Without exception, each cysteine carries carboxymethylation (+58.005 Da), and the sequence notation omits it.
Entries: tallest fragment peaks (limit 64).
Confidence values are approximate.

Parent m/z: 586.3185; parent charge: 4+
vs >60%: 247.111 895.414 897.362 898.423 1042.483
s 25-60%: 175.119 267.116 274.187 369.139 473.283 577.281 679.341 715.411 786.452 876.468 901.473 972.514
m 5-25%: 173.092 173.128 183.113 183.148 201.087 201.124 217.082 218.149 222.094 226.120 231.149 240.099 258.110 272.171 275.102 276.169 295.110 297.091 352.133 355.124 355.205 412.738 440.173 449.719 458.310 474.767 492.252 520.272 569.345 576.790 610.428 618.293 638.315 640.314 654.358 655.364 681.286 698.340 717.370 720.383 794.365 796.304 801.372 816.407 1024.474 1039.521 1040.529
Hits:
- KAVLVVHPDKATGQPYEQYAK, probability 90%
Modified residues: none; Calculated monoisotopic mass: 2341.2430 Da; Mass error: +0.8 ppm; Explained intensity: 15%; Bond coverage: 5 of 20; From protein: Auxilin (DNAJC6, A0A5F4W9F3); Species: Callithrix jacchus
Interpreted peaks: b2-NH3 = 183.113 | y2-NH3 = 201.124 | y2 = 218.149 | y7²⁺ = 449.719 | y4-NH3 = 492.252 | b6 = 610.428 | y5 = 638.315 | y6 = 801.372 | y7 = 898.423 | b18-H2O²⁺ = 972.514

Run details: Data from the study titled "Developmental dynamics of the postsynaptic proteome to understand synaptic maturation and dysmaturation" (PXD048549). The study covers Callithrix jacchus and Mus musculus. Conditions of this sample: health: normal; time: adult; extract: postsynaptic density fraction. The peptides result from digestion with trypsin. Spectra were acquired by HCD fragmentation; the instrument was Q Exactive HF-X.